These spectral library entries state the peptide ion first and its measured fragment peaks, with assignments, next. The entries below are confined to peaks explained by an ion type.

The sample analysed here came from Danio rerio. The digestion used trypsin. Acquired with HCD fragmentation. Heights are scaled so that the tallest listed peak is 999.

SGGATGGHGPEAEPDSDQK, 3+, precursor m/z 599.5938
> m/z 184.072 (115) (b3-H2O)
> m/z 202.083 (999) (b3)
> m/z 245.125 (261) (a4)
> m/z 257.162 (201) (y2-H2O)
> m/z 258.145 (292) (y2-NH3)
> m/z 273.120 (116) (b4)
> m/z 275.172 (313) (y2)
> m/z 284.126 (94) (internal-GPE)
> m/z 345.160 (311) (y6++)
> m/z 353.158 (98) (internal-TGGH)
> m/z 415.148 (197) (internal-PDSD)
> m/z 477.231 (284) (y4)
> m/z 481.217 (109) (b12-H2O++)
> m/z 592.257 (178) (y5)
> m/z 689.312 (953) (y6)
> m/z 703.307 (113) (y14-H2O++)
> m/z 712.311 (162) (y14++)
> m/z 762.835 (191) (y15++)
> m/z 763.336 (298) (y15++ M+1)
> m/z 800.341 (182) (y7-H2O)
> m/z 826.866 (132) (y17++)
> m/z 889.387 (164) (y8)
> m/z 1115.490 (263) (y10)
> m/z 1172.512 (221) (y11)
Confidence in the match: 0.99

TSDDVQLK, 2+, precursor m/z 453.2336
> m/z 101.071 (192) (imm. Q)
> m/z 129.103 (505) (y1-H2O)
> m/z 130.087 (223) (y1-NH3)
> m/z 147.113 (311) (y1)
> m/z 161.093 (999) (a2)
> m/z 171.077 (97) (b2-H2O)
> m/z 175.072 (53) (internal-SD-CO)
> m/z 189.087 (338) (b2)
> m/z 203.067 (77) (internal-SD)
> m/z 228.135 (134) (internal-VQ)
> m/z 242.151 (80) (internal-QL)
> m/z 244.167 (150) (y4++)
> m/z 260.198 (225) (y2)
> m/z 286.105 (61) (b3-H2O)
> m/z 318.093 (131) (internal-SDD)
> m/z 330.131 (172) (internal-DDV)
> m/z 343.163 (87) (internal-DVQ)
> m/z 370.249 (116) (y3-H2O)
> m/z 371.230 (162) (y3-NH3)
> m/z 388.257 (175) (y3)
> m/z 417.164 (84) (internal-SDDV)
> m/z 458.189 (142) (internal-DDVQ)
> m/z 487.325 (296) (y4)
> m/z 602.352 (320) (y5)
> m/z 717.379 (665) (y6)
> m/z 786.404 (61) (y7-H2O)
> m/z 804.413 (499) (y7)
Confidence in the match: 0.99

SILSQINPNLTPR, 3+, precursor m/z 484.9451
> m/z 173.129 (999) (a2)
> m/z 175.119 (60) (y1)
> m/z 183.113 (59) (b2-H2O)
> m/z 184.109 (24) (internal-NP-CO)
> m/z 200.140 (36) (internal-IN-CO)
> m/z 201.124 (324) (b2)
> m/z 212.103 (101) (internal-NP)
> m/z 214.155 (28) (internal-QI-CO)
> m/z 216.098 (181) (internal-SQ)
> m/z 228.135 (39) (internal-IN)
> m/z 242.150 (22) (internal-QI)
> m/z 255.146 (69) (y2-NH3)
> m/z 272.172 (140) (y2)
> m/z 311.172 (92) (internal-LSQ-H2O)
> m/z 314.208 (72) (b3)
> m/z 325.187 (23) (internal-INP)
> m/z 329.181 (131) (internal-LSQ)
> m/z 340.690 (35) (y6-NH3++)
> m/z 349.204 (163) (y6++)
> m/z 373.220 (116) (y3)
> m/z 383.231 (21) (b4-H2O)
> m/z 401.239 (26) (b4)
> m/z 426.236 (22) (internal-PNLT)
> m/z 442.269 (33) (internal-ILSQ)
> m/z 468.292 (22) (y4-H2O)
> m/z 511.289 (48) (b5-H2O)
> m/z 529.300 (35) (b5)
> m/z 583.321 (44) (y5-NH3)
> m/z 600.347 (179) (y5)
> m/z 679.390 (24) (y6-H2O)
> m/z 680.374 (83) (y6-NH3)
> m/z 697.401 (652) (y6)
> m/z 794.417 (41) (y7-NH3)
> m/z 811.444 (218) (y7)
> m/z 907.502 (21) (y8-NH3)
> m/z 924.528 (102) (y8)
Confidence in the match: 0.99